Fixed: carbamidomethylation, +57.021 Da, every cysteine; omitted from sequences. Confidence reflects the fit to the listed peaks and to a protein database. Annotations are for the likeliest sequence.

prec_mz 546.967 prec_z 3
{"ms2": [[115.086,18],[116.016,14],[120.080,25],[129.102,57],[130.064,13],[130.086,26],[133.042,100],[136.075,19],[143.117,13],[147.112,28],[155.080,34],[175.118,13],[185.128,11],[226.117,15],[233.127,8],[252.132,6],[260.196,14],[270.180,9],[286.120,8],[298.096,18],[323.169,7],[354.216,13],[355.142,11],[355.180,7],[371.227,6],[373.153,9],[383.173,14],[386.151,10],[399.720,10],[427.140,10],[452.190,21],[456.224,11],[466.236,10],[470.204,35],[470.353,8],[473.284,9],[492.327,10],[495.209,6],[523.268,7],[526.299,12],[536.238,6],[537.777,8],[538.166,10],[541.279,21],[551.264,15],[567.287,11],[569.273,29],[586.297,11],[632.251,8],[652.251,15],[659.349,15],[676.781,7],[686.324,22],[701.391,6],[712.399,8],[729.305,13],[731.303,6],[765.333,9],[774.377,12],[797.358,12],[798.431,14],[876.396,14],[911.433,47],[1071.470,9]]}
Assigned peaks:
  175.12 y1 +R
  473.28 y4 +LNA
  659.35 y6 +GE
  774.38 y7 +D
  492.33 b4
  136.08 Imm-Y
Putative peptide: KLLHPYLDGELNAR [0.90]
Mods: none
Chemical formula: C74H119N21O21
From protein: Putative zinc-finger domain-containing protein (NITMOv2_3034, A0A0K2GF19)
Location: 3-16
Stretches of unproven order: K1-H4, P5-L7, G9-E10, L11-A13

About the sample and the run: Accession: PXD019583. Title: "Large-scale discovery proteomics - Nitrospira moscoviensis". Species: Nitrospira moscoviensis. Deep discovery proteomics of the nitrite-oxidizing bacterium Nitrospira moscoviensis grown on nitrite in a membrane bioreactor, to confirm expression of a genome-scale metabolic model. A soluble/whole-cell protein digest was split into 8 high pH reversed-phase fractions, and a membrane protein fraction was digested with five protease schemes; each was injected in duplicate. Sample conditions: run type: fraction series; strain: M-1; genome: NZ_CP011801.1; material: cells; medium: NOB mineral salts medium with nitrite; setting: membrane bioreactor, steady state; extract: soluble protein fraction, high pH reversed-phase fractionated; fraction: high pH fraction 5. Digestion enzyme: trypsin. Spectrometer: Q Exactive.